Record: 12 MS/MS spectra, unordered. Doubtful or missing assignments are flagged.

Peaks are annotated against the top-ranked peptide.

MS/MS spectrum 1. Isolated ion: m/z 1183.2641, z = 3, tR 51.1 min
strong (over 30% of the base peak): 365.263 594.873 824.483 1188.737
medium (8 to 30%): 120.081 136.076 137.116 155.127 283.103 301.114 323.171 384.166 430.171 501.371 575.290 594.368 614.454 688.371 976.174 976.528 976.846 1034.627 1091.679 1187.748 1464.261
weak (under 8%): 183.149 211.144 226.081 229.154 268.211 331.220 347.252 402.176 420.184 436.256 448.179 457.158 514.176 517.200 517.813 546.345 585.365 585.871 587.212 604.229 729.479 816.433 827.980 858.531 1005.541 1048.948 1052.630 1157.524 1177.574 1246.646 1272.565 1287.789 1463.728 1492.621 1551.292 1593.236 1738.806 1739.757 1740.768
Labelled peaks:
- imm. F, 120.081
- imm. Y, 136.076
- y(1)-H2O, 137.116
- y(1), 155.127
- int(PL-CO), 183.149
- int(PL), 211.144
- b(2)-H2O, 226.081
- y(2), 268.211
- b(3)-H2O, 283.103
- b(3), 301.114
- int(PPQ), 323.171
- int(PPK[Label:13C(6)15N(2)]), 331.220
- y(3)-H2O, 347.252
- y(3), 365.263
- a(4), 420.184
- b(4)-H2O, 430.171
- int(PPQI), 436.256
- b(4), 448.179
- y(4), 501.371
- int(PEDDG), 514.176
- b(5)-H2O, 517.200
- y(9)++, 546.345
- int(PPK[Label:13C(6)15N(2)]ED), 575.290
- y(10)-H2O++, 585.871
- y(10)++, 594.873
- b(6)-H2O, 604.229
- y(5), 614.454
- int(PPK[Label:13C(6)15N(2)]EDI), 688.371
- y(6), 729.479
- y(14)++, 827.980
- y(7), 858.531
- b(19)-NH3++, 1048.948
- y(9), 1091.679
- parent-NH3+++, 1177.574
- y(10), 1188.737
- y(11), 1287.789
Sequence: ENGFSSPPQIK[Label:13C(6)15N(2)]DEPEDDGYFVPPK[Label:13C(6)15N(2)]EDIK[Label:13C(6)15N(2)]PLK[Label:13C(6)15N(2)]
Match confidence: good

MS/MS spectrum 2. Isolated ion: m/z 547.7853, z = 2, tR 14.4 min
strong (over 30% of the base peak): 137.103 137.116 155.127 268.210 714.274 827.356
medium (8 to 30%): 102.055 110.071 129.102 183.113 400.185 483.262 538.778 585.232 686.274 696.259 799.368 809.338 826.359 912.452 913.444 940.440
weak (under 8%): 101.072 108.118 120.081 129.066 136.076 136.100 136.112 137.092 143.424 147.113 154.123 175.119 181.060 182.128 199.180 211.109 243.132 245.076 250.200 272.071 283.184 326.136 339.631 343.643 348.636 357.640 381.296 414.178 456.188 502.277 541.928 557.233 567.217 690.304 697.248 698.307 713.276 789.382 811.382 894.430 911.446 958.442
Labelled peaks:
- a(1), 102.055
- y(1)-H2O, 137.116
- y(1), 155.127
- int(EI), 243.132
- y(2)-H2O, 250.200
- y(2), 268.210
- b(2)-H2O, 272.071
- b(5)-H2O++, 348.636
- b(5)++, 357.640
- y(3), 381.296
- b(6)++, 414.178
- b(3), 456.188
- y(7)++, 483.262
- parent-H2O++, 538.778
- a(4), 557.233
- b(4)-H2O, 567.217
- b(4), 585.232
- a(5), 686.274
- b(5)-H2O, 696.259
- b(5)-NH3, 697.248
- b(5), 714.274
- b(6)-H2O, 809.338
- b(6), 827.356
- b(7), 940.440
Sequence: EC[Carbamidomethyl]R[Label:13C(6)15N(4)]EEILK[Label:13C(6)15N(2)]
Match confidence: firm

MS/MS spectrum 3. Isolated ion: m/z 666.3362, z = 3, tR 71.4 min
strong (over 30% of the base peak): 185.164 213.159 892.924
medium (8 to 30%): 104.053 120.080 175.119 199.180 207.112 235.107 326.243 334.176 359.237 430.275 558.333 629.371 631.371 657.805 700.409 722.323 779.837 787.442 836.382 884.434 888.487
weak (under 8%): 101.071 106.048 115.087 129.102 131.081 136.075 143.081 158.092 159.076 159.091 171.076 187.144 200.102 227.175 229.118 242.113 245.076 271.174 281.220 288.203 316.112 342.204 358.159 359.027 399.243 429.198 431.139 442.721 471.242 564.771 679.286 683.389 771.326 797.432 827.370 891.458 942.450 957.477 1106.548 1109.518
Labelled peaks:
- imm. Q, 101.071
- imm. M, 104.053
- int(AA-CO), 115.087
- int(SA-CO), 131.081
- int(AA), 143.081
- y(1)-NH3, 158.092
- int(SA), 159.076
- y(1), 175.119
- a(2), 185.164
- int(IL-CO), 199.180
- int(AQ), 200.102
- b(2), 213.159
- int(IL), 227.175
- int(LD), 229.118
- int(DE), 245.076
- y(2)-NH3, 271.174
- y(2), 288.203
- int(DEA), 316.112
- b(3), 326.243
- int(ILD), 342.204
- int(LDE), 358.159
- y(3), 359.237
- int(LDEA), 429.198
- y(4), 430.275
- int(ILDE), 471.242
- y(5), 558.333
- y(6), 629.371
- y(13)++, 657.805
- b(6), 683.389
- y(7), 700.409
- y(14)++, 722.323
- y(15)-NH3++, 771.326
- y(15)++, 779.837
- y(8), 787.442
- y(16)-H2O++, 827.370
- y(16)++, 836.382
- y(9), 888.487
- y(17)++, 892.924
- y(18)++, 942.450
- y(11), 1106.548
- b(10), 1109.518
Sequence: IVILDEADSMTSAAQAALR with a sodium ion in place of a proton (+21.982 Da) (unlocalised)
Match confidence: good

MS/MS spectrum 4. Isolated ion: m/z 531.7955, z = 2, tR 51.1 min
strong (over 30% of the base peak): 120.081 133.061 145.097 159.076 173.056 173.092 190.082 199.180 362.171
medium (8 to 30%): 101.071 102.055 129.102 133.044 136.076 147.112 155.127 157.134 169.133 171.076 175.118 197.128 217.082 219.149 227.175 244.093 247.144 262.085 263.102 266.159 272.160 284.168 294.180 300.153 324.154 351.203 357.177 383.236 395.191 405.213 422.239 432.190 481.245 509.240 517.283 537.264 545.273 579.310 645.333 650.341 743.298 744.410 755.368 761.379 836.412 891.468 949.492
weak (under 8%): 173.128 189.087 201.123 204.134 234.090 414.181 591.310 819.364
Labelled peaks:
- imm. Q, 101.071
- imm. F, 120.081
- y(1)-H2O, 129.102
- y(1), 147.112
- a(2), 199.180
- b(2), 227.175
- y(2), 294.180
- int(LDQ), 357.177
- y(3)-NH3, 405.213
- y(3), 422.239
- y(4), 537.264
- y(6), 836.412
- y(7), 949.492
Sequence: ILE[Carbamidomethyl]LDQFK
Match confidence: fair

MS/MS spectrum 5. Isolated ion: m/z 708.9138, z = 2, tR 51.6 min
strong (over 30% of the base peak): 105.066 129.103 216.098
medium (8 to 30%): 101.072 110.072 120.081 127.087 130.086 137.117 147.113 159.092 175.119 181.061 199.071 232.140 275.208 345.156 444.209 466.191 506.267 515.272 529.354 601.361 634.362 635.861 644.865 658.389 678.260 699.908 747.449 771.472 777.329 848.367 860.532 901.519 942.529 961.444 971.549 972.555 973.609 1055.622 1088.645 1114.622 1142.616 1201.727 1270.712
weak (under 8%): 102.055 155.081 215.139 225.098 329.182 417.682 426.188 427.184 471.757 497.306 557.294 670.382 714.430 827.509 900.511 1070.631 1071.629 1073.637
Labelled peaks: no ion series assigned
Sequence: unknown

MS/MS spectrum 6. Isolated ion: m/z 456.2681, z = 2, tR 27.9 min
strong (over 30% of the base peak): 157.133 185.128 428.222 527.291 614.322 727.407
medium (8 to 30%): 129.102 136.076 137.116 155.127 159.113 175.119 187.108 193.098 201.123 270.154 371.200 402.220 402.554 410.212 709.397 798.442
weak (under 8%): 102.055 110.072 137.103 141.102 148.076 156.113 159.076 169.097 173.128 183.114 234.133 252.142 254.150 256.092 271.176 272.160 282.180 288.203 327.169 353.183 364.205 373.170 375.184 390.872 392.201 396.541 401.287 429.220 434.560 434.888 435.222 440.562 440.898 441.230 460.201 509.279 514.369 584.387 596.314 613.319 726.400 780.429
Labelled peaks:
- y(1)-H2O, 137.116
- y(1), 155.127
- a(2), 157.133
- int(GT), 159.076
- int(SV-CO), 159.113
- int(SV-H2O), 169.097
- int(LS-CO), 173.128
- int(LS-H2O), 183.114
- b(2), 185.128
- int(SV), 187.108
- int(LS), 201.123
- y(2)-H2O, 252.142
- int(ALS-H2O), 254.150
- y(2), 270.154
- int(ALS), 272.160
- y(7)++, 364.205
- y(3), 371.200
- int(VGTD), 373.170
- y(4)-H2O, 410.212
- y(4), 428.222
- y(5)-H2O, 509.279
- y(5), 527.291
- y(6)-H2O, 596.314
- y(6), 614.322
- y(7)-H2O, 709.397
- y(7), 727.407
- y(8)-H2O, 780.429
- y(8), 798.442
Sequence: LALSVGTDK[Label:13C(6)15N(2)]
Match confidence: firm

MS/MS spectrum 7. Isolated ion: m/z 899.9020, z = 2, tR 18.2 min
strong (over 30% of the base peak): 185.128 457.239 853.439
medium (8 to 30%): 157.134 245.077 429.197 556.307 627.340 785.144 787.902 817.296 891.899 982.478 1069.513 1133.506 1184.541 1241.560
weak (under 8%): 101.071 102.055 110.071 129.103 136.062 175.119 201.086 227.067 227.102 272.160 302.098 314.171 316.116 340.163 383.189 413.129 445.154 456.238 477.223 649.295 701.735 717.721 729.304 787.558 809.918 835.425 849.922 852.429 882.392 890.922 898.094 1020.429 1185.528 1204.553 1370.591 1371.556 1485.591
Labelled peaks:
- imm. Q, 101.071
- imm. E, 102.055
- a(2), 157.134
- b(2), 185.128
- int(AE), 201.086
- int(ED-H2O), 227.067
- int(EP), 227.102
- int(ED), 245.077
- y(2), 272.160
- int(DEG), 302.098
- b(3), 314.171
- int(AED), 316.116
- y(3)-NH3, 383.189
- b(4), 429.197
- int(AEDE), 445.154
- y(4), 457.239
- y(5), 556.307
- y(6), 627.340
- y(8)-H2O, 835.425
- y(8), 853.439
- y(9), 982.478
- y(10), 1069.513
- y(11), 1184.541
- y(12), 1241.560
- y(13), 1370.591
Sequence: LAEDEGDSEPEAVGQSR[Label:13C(6)15N(4)]
Match confidence: firm

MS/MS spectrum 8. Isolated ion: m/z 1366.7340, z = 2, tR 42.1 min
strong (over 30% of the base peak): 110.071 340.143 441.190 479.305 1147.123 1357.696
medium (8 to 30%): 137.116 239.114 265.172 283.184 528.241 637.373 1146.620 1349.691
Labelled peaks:
- imm. H, 110.071
- y(1)-H2O, 137.116
- int(HT), 239.114
- y(2)-H2O, 265.172
- y(2), 283.184
- b(3), 340.143
- b(4), 441.190
- y(4), 479.305
- y(6), 637.373
- y(21)++, 1146.620
- y(21)++ isotope, 1147.123
Sequence: AMHTPK[Label:13C(6)15N(2)]PAVGEEK[Label:13C(6)15N(2)]DINTFLGTPVQK[Label:13C(6)15N(2)]
Match confidence: tentative

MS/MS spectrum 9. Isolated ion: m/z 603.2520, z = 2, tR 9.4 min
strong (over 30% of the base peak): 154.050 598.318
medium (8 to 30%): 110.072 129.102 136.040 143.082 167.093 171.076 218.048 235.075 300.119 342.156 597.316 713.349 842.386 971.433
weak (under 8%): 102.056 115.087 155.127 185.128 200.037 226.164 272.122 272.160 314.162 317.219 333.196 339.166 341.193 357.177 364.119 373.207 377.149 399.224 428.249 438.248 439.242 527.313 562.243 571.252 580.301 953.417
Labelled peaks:
- imm. E, 102.056
- b(2)-CH4SO, 171.076
- y(1), 185.128
- b(2), 235.075
- y(2), 272.160
- b(3)-CH4SO, 300.119
- y(6)++, 357.177
- b(3), 364.119
- y(3), 373.207
- parent-CH4SO++, 571.252
- y(5), 598.318
- y(6), 713.349
- y(7), 842.386
- y(8)-H2O, 953.417
- y(8), 971.433
Sequence: SM[Oxidation]EEDPQTSR[Label:13C(6)15N(4)]
Match confidence: firm

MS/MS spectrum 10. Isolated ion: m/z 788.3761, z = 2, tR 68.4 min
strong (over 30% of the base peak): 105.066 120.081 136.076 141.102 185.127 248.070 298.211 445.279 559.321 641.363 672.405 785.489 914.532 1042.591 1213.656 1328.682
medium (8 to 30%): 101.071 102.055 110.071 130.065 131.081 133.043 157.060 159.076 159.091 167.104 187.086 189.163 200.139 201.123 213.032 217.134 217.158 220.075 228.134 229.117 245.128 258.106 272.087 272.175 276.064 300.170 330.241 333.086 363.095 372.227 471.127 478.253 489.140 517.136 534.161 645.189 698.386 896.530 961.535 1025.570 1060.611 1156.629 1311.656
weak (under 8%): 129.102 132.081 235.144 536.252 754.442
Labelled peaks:
- imm. Q, 101.071
- imm. E, 102.055
- imm. F, 120.081
- imm. C(cam), 133.043
- y(1), 185.127
- int(LN-CO), 200.139
- a(2), 220.075
- int(LN), 228.134
- b(2), 248.070
- int(QE), 258.106
- int(C[Carbamidomethyl]D), 276.064
- y(2), 298.211
- int(C[Carbamidomethyl]DG), 333.086
- b(3), 363.095
- y(3), 445.279
- b(5)-NH3, 517.136
- b(5), 534.161
- y(4), 559.321
- b(6)-NH3, 645.189
- y(5), 672.405
- y(6), 785.489
- y(7)-H2O, 896.530
- y(7), 914.532
- y(8)-NH3, 1025.570
- y(8), 1042.591
- y(9), 1156.629
- y(10), 1213.656
- y(11)-NH3, 1311.656
- y(11), 1328.682
Sequence: SC[Carbamidomethyl]DGNQELLNFLR[Label:13C(6)15N(4)]
Match confidence: firm

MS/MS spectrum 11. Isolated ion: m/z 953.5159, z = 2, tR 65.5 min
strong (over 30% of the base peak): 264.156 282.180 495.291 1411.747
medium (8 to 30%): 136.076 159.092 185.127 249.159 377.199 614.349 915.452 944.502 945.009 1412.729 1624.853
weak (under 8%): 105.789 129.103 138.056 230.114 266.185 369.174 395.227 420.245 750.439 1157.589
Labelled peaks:
- y(1), 185.127
- b(2)-NH3, 249.159
- b(2), 266.185
- y(2), 282.180
- b(3), 395.227
- y(4), 495.291
- b(6), 750.439
- y(8), 915.452
- parent-NH3++, 945.009
- b(12), 1411.747
- b(14), 1624.853
Sequence: VR[Label:13C(6)15N(4)]ELLEQISAFDNVPR[Label:13C(6)15N(4)]
Match confidence: good

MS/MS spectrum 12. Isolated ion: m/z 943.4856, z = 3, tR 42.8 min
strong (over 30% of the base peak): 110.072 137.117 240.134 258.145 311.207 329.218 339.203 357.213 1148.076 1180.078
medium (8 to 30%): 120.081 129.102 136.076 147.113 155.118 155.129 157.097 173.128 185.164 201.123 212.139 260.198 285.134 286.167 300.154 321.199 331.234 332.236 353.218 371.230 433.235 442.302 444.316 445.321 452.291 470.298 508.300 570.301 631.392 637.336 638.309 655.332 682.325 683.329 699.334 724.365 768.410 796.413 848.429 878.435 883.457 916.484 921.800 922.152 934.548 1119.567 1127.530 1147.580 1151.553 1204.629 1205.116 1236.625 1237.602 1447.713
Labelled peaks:
- imm. H, 110.072
- imm. F, 120.081
- a(2), 129.102
- y(1)-H2O, 137.117
- y(1), 155.129
- b(2), 157.097
- int(TV-CO), 173.128
- int(TV), 201.123
- b(3)-H2O, 240.134
- b(3), 258.145
- int(HF), 285.134
- y(2), 286.167
- int(DAI), 300.154
- int(PSK[Label:13C(6)15N(2)]), 321.199
- a(4), 329.218
- b(4)-H2O, 339.203
- b(4), 357.213
- int(GTVI), 371.230
- y(3), 433.235
- a(5), 442.302
- b(5)-H2O, 452.291
- b(5), 470.298
- y(4), 570.301
- y(5), 699.334
- y(12)++, 724.365
- y(7), 883.457
- parent-CH4SO+++, 922.152
- y(9), 1127.530
- y(20)-CH4SO++, 1148.076
- y(20)++, 1180.078
- y(21)++, 1236.625
- y(12), 1447.713
Sequence: VGTVIGSNK[Label:13C(6)15N(2)]LEQM[Oxidation]PSK[Label:13C(6)15N(2)]EDAIEHFMK[Label:13C(6)15N(2)]
Match confidence: firm

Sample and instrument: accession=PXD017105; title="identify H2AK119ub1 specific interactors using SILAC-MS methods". Taxon: Homo sapiens. The study seeks nuclear proteins that bind specifically to nucleosomes carrying H2A lysine 119 monoubiquitination. Immobilised unmodified H2A or H2AK119ub1 mononucleosomes were incubated with SILAC light or heavy 293T nuclear extracts, and the pull-downs were combined and analysed in forward and label-swapped reverse experiments, each in duplicate. Recorded for this sample: strain: HEK293T; material: nuclear extract pull-down; extract: mononucleosome pull-down, in-gel digest; bait: H2AK119ub1 mononucleosome and unmodified H2A mononucleosome mixed. The sample was digested using trypsin. Fragmentation: HCD; instrument: Q Exactive.